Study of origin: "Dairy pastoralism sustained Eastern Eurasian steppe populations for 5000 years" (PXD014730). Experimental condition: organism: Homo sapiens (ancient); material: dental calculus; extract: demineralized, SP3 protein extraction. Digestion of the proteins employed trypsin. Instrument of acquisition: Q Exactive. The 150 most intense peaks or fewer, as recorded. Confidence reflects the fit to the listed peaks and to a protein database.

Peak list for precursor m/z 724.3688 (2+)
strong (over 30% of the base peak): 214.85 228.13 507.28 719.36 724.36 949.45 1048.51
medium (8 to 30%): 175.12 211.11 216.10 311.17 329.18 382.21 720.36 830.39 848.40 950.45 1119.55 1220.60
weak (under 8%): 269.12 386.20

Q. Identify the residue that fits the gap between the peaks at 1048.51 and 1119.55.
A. It works out to 71.04, which fits alanine (A) (residue mass 71.04).

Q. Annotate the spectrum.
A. 211.11 [b2-NH3] | 216.10 [internal NT] | 228.13 [b2] | 311.17 [b3-H2O] | 329.18 [b3] | 382.21 [b4-H2O] | 386.20 [internal NTAV] | 507.28 [y5] | 719.36 [y7] | 720.36 [y7 isotope] | 830.39 [y8-H2O] | 848.40 [y8] | 949.45 [y9] | 950.45 [y9 isotope] | 1048.51 [y10] | 1119.55 [y11] | 1220.60 [y12]

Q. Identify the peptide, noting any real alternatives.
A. INTAVTEPDGTTTK
Conf.: 99%

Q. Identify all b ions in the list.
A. b2 and b3.

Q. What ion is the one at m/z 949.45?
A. The annotation at m/z 949.45 is y9, which stands for the last 9 residues (TEPDGTTTK), charge 1+.

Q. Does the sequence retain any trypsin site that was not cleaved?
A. No.